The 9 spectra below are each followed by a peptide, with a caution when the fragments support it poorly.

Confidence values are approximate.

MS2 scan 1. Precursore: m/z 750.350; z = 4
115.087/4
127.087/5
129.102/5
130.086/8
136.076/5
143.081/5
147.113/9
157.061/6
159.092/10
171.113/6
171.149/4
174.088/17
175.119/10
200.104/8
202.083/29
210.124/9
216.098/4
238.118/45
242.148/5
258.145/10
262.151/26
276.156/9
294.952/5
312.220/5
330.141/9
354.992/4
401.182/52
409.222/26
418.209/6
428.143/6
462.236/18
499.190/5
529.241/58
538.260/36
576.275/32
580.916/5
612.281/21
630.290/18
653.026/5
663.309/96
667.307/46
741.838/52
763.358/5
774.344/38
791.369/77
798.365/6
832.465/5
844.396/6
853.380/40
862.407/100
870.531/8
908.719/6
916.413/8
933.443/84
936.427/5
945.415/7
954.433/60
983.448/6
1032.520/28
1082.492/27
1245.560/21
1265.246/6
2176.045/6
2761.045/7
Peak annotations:
m/z 147.113: y1 +K
m/z 276.156: y2 +E
m/z 462.236: y3 +W
m/z 576.275: y4 +N
m/z 663.309: y5 +S
m/z 791.369: y6 +Q
m/z 862.407: y7 +A
m/z 933.443: y8 +A
m/z 1032.520: y9 +V
m/z 202.083: b2 +NS
m/z 330.141: b3 +Q
m/z 983.448: b17(2+)
m/z 129.102: y1-18
m/z 130.086: y1-17
m/z 258.145: y2-18
m/z 774.344: y6-17
m/z 844.396: y7-18
m/z 916.413: y8-17
m/z 428.143: b4-17
m/z 174.088: a2
m/z 115.087: int AA-28
m/z 143.081: int AA
m/z 171.113: int AV
m/z 200.104: int AQ
m/z 216.098: int SQ
m/z 242.148: int VAA
m/z 136.076: immonium Y
m/z 159.092: immonium W
Peptide matches:
1. NSQDDYDEERKTNLSAVVAAQSNWEK at M+1 - 90%

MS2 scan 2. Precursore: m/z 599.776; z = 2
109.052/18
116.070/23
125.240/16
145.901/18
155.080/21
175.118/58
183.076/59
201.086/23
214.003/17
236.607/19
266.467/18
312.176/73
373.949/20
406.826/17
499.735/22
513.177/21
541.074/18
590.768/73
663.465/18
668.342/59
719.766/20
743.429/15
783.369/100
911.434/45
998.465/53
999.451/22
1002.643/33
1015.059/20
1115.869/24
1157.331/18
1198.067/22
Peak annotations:
m/z 175.118: y1 +R
m/z 312.176: y2 +H
m/z 668.342: y5 +QEV
m/z 783.369: y6 +D
m/z 911.434: y7 +Q
m/z 998.465: y8 +S
m/z 499.735: y8(2+)
m/z 201.086: b2 +(ac)-TG
m/z 183.076: b2-18
m/z 116.070: a1
m/z 590.768: precursor-18(2+)
Peptide matches:
1. (ac)-TGSQDQEVHR - 99%

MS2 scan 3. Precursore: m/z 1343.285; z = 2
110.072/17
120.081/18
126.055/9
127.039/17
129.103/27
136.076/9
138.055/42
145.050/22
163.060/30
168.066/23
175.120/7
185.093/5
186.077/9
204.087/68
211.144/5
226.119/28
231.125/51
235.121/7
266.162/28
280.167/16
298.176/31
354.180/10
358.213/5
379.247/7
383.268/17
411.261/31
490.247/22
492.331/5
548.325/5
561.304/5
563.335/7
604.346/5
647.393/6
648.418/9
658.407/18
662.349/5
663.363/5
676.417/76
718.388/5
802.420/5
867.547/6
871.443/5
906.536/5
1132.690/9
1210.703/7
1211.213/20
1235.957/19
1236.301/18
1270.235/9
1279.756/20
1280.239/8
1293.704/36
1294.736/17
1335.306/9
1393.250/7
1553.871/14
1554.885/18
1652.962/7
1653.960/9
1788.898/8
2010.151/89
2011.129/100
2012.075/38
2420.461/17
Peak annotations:
m/z 175.120: y1 +R
m/z 906.536: y8
m/z 1553.871: y15
m/z 2010.151: y19
m/z 1210.703: y23(2+)
m/z 266.162: b2 +KH
m/z 563.335: b5 +PSL
m/z 676.417: b6 +I
m/z 1132.690: b10
m/z 1279.756: b11 +F
m/z 1270.235: y24-18(2+)
m/z 658.407: b6-18
m/z 648.418: a6
m/z 280.167: int PSL-18
m/z 298.176: int PSL
m/z 358.213: int PLF
m/z 411.261: int PSLI
m/z 604.346: int PLFVF
m/z 110.072: immonium H
m/z 120.081: immonium F
m/z 136.076: immonium Y
m/z 1211.213: y23(2+) 13C
m/z 1554.885: y15 13C
Peptide matches:
1. KHPSLIPLFVFIGTGATGATLYLLR - 90%

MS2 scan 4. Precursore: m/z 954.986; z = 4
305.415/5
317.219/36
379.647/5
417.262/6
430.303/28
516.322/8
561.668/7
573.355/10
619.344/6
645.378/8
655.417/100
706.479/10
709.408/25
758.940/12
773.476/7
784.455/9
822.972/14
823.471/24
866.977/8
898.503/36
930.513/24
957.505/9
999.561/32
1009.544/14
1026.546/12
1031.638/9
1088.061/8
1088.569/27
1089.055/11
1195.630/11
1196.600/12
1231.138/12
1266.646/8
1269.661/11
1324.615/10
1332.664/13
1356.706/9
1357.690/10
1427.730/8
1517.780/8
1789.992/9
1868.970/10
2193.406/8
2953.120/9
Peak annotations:
m/z 317.219: y3 +GLK
m/z 430.303: y4 +L
m/z 655.417: y6 +PQ
m/z 784.455: y7 +E
m/z 898.503: y8 +N
m/z 1026.546: y9 +Q
m/z 1269.661: y11 +DQ
m/z 1427.730: y13 +AS
m/z 706.479: b6
m/z 1031.638: b9 +PLD
m/z 516.322: b9(2+)
m/z 709.408: b12(2+) +WAE
m/z 758.940: b13(2+) +V
m/z 822.972: b14(2+) +Q
m/z 930.513: b16(2+) +SQ
m/z 1088.061: b19(2+) +GEE
m/z 1195.630: b21(2+) +TN
m/z 1231.138: b22(2+) +A
m/z 1009.544: y9-17
m/z 619.344: int PPVPLD
m/z 823.471: b14(2+) 13C
Peptide matches:
1. KRKPPVPLDWAEVQSQGEETNASDQQNEPQLGLK - 90%

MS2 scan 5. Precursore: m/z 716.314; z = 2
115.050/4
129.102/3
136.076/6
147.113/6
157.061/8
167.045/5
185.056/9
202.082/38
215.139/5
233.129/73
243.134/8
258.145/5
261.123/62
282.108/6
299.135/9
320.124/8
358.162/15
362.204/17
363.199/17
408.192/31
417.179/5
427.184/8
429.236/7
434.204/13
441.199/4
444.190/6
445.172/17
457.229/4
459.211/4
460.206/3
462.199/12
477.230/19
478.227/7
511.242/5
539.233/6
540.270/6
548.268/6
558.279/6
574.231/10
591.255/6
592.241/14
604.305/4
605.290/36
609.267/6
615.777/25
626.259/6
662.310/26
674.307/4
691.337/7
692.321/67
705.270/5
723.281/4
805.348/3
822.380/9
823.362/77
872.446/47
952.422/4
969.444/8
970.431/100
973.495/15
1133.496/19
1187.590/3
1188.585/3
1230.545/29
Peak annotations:
m/z 147.113: y1 +K
m/z 362.204: y3 +SQ
m/z 477.230: y4 +N(deam)
m/z 548.268: y5 +A
m/z 605.290: y6 +G
m/z 692.321: y7 +S
m/z 823.362: y8 +M
m/z 970.431: y9 +F
m/z 1133.496: y10 +Y
m/z 1230.545: y11 +P
m/z 615.777: y11(2+)
m/z 202.082: b2 +SN
m/z 299.135: b3 +P
m/z 462.199: b4 +Y
m/z 609.267: b5 +F
m/z 129.102: y1-18
m/z 258.145: y2-17
m/z 460.206: y4-17
m/z 674.307: y7-18
m/z 805.348: y8-18
m/z 952.422: y9-18
m/z 185.056: b2-17
m/z 282.108: b3-17
m/z 444.190: b4-18
m/z 445.172: b4-17
m/z 591.255: b5-18
m/z 592.241: b5-17
m/z 723.281: b6-17
m/z 434.204: a4
m/z 233.129: int PY-28
m/z 261.123: int PY
m/z 408.192: int PYF
m/z 539.233: int PYFM
m/z 136.076: immonium Y
Peptide matches:
1. SNPYFMSGAN(deam)SQK - 95%

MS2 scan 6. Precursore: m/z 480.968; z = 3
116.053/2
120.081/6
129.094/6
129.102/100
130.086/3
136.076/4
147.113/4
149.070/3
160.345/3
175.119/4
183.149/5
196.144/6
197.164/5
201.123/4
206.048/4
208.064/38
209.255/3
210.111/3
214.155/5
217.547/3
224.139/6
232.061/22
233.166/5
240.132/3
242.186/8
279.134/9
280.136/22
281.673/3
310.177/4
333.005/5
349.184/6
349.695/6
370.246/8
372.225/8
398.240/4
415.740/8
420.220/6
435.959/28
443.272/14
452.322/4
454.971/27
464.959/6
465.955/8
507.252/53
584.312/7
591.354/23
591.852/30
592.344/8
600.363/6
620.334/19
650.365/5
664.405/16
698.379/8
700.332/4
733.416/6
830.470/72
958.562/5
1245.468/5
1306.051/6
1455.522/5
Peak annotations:
m/z 175.119: y1 +R
m/z 349.184: y3 +SS
m/z 420.220: y4 +A
m/z 507.252: y5 +S
m/z 620.334: y6 +L
m/z 733.416: y7 +L
m/z 830.470: y8 +P
m/z 415.740: y8(2+)
m/z 958.562: y9 +K
m/z 600.363: y11(2+) +QI
m/z 664.405: y12(2+) +K
m/z 443.272: y12(3+)
m/z 242.186: b2 +IK
m/z 370.246: b3 +Q
m/z 591.354: y11-18(2+)
m/z 591.852: y11-17(2+)
m/z 233.166: b4-18(2+)
m/z 452.322: int IKPL
Peptide matches:
1. IKQIKPLLSASSR - 99%

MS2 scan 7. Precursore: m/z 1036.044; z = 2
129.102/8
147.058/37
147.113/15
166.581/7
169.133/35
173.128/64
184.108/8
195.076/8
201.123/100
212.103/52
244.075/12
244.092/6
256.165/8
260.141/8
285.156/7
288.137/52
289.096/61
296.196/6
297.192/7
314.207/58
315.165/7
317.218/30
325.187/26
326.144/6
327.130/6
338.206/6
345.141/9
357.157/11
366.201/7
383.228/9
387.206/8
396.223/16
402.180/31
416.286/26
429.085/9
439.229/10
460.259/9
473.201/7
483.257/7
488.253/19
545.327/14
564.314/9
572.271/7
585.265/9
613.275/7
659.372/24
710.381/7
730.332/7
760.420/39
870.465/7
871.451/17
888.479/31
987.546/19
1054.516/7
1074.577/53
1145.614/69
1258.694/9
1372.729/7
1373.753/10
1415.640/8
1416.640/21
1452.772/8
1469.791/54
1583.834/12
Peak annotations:
m/z 147.113: y1 +K
m/z 317.218: y3 +GL
m/z 416.286: y4 +V
m/z 545.327: y5 +E
m/z 659.372: y6 +N
m/z 760.420: y7 +T
m/z 888.479: y8 +Q
m/z 987.546: y9 +V
m/z 1074.577: y10 +S
m/z 1145.614: y11 +A
m/z 1258.694: y12 +I
m/z 1372.729: y13 +N
m/z 1469.791: y14 +P
m/z 1583.834: y15 +N
m/z 488.253: b4
m/z 129.102: y1-18
m/z 870.465: y8-18
m/z 871.451: y8-17
m/z 1452.772: y14-17
m/z 585.265: b5-17
m/z 460.259: a4
m/z 315.165: int SVQ
m/z 325.187: int PNI
m/z 326.144: int NPN
m/z 327.130: int TNE-18
m/z 345.141: int TNE
m/z 396.223: int PNIA
m/z 439.229: int NPNI
m/z 473.201: int QTNE
m/z 483.257: int PNIAS
Peptide matches:
1. (carb)-TVLMNPNIASVQTNEVGLK - 99%

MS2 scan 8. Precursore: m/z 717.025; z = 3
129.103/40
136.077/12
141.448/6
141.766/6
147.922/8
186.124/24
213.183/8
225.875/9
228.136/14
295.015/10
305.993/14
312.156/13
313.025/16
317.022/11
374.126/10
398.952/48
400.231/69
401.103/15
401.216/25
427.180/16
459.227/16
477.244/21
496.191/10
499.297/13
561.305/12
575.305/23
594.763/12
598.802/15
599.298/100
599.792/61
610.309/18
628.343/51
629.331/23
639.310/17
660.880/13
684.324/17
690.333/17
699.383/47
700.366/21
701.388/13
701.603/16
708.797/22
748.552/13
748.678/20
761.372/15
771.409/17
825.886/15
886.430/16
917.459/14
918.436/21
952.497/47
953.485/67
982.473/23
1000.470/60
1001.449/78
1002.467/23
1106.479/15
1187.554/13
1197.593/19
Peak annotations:
m/z 400.231: y3 +PQR
m/z 499.297: y4 +V
m/z 628.343: y5 +E
m/z 699.383: y6 +A
m/z 1000.470: y9 +DDA
m/z 598.802: y11(2+) +PV
m/z 982.473: y18(2+)
m/z 186.124: b2 +GK
m/z 953.485: b9
m/z 477.244: b9(2+)
m/z 575.305: b11(2+) +PV
m/z 690.333: b13(2+) +DD
m/z 761.372: b15(2+) +AA
m/z 825.886: b16(2+) +E
m/z 312.156: int PVD
m/z 639.310: int PNIGQE
Peptide matches:
1. GKPNIGQEQ(deam)PVDDAAEVPQR - 35%
2. GKPN(deam)IGQEQPVDDAAEVPQR - 30%
3. GKPNIGQ(deam)EQPVDDAAEVPQR - 25%

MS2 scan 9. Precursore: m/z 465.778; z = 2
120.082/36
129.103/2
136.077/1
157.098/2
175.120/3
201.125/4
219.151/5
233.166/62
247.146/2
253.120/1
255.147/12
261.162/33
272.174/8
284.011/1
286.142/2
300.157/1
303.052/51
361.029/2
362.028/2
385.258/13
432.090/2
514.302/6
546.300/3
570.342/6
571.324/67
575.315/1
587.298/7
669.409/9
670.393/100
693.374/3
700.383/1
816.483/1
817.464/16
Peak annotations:
m/z 175.120: y1 +R
m/z 272.174: y2 +P
m/z 385.258: y3 +I
m/z 514.302: y4 +Q(deam)
m/z 571.324: y5 +G
m/z 670.393: y6 +V
m/z 817.464: y7 +F
m/z 261.162: b2 +LF
m/z 546.300: b5 +VGQ(deam)
m/z 255.147: y2-17
m/z 233.166: a2
m/z 129.103: int VG-28
m/z 157.098: int VG
m/z 219.151: int FV-28
m/z 247.146: int FV
m/z 286.142: int VGQ(deam)
m/z 300.157: int GQ(deam)I
m/z 120.082: immonium F
Peptide matches:
1. LFVGQ(deam)IPR - 99%

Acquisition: Organism(s): Homo sapiens. The proteins had been digested by trypsin. Fragmentation used: HCD.